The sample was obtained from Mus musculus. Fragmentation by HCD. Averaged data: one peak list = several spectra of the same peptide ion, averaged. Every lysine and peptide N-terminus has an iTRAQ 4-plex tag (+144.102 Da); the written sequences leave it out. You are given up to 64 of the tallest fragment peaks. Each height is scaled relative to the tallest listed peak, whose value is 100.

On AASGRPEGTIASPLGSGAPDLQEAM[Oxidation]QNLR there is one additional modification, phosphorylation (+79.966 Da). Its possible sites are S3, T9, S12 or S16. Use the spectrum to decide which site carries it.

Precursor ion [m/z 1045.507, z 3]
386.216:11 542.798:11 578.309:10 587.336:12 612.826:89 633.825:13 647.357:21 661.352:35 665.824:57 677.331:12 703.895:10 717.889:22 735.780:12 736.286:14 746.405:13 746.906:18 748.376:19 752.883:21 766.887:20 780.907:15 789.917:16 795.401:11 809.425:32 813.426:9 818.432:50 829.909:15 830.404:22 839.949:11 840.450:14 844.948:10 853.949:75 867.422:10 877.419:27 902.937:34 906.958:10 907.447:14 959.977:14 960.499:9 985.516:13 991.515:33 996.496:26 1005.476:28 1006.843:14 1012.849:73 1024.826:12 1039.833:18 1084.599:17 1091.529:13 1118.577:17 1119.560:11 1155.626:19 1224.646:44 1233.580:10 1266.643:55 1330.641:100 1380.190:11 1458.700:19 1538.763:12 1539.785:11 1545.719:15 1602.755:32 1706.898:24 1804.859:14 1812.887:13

b10²⁺ at 542.798, b10 at 1084.599 and b11 at 1155.626 can be explained by S12 but not by T9. Putting the modification on S12 matches b14²⁺ at 766.887, y14 at 1545.719 and y15 at 1602.755; putting it on S16 does not. b5 at 587.336, b10 at 1084.599 and b11 at 1155.626: consistent with S12, not with S3. The modification is located at S12, i.e. AASGRPEGTIAS[Phospho]PLGSGAPDLQEAM[Oxidation]QNLR.

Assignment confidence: firm
Interpreted peaks: 1330.641 y11, 612.826 b12-H3PO4²⁺, 853.949 b18-H3PO4²⁺, 1012.849 parent-H3PO4³⁺, 665.824 y11²⁺, 1266.643 y11-CH4SO, 818.432 b17-H3PO4²⁺, 1224.646 b12-H3PO4, 661.352 b13-H3PO4²⁺, 902.937 b18²⁺, 1602.755 y15, 1005.476 y8, 877.419 y7, 1706.898 b18-H3PO4, 717.889 b14-H3PO4²⁺, 830.404 b16-NH3²⁺, 766.887 b14²⁺, 1155.626 b11, 1458.700 y13, 748.376 y6, 1039.833 parent-NH3³⁺, 746.906 b15-H3PO4²⁺ iso1, 1084.599 b10, 1118.577 y9, 789.917 b16-H3PO4²⁺, 829.909 b16-H2O²⁺, 1545.719 y14, 907.447 y17²⁺ iso1, 959.977 b20-H3PO4²⁺, 1804.859 b18, 633.825 y11-CH4SO²⁺, 1812.887 y17, 746.405 b15-H3PO4²⁺, 1538.763 y15-CH4SO, 587.336 b5, 677.331 y5, 542.798 b10²⁺, 1539.785 y15-CH4SO iso1, 795.401 b15²⁺, 867.422 b17²⁺, 906.958 y17²⁺, 1233.580 y10, 578.309 b11²⁺, 813.426 b7